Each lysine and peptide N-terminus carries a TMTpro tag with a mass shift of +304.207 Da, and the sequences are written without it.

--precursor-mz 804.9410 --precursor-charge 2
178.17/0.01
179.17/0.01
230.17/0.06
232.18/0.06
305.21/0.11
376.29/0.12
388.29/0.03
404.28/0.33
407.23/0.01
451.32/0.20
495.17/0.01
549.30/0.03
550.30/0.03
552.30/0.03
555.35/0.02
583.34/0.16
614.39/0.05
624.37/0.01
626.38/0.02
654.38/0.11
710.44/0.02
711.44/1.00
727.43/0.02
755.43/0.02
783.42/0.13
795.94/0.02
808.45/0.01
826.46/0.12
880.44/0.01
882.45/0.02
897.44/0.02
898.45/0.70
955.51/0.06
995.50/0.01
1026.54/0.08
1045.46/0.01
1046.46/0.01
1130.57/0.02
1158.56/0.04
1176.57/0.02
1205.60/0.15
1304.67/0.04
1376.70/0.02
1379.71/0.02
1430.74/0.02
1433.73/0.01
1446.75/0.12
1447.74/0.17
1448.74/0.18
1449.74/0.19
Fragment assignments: -
Peptide: unidentified
Observed mass: 1607.867 Da

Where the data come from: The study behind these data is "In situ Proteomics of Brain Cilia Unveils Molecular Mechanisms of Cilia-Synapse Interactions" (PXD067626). The sample is from Mus musculus. Sample details: extract: streptavidin-enriched biotinylated proteins; fraction: fraction 3. The proteins had been digested by trypsin. Fragmentation method: HCD.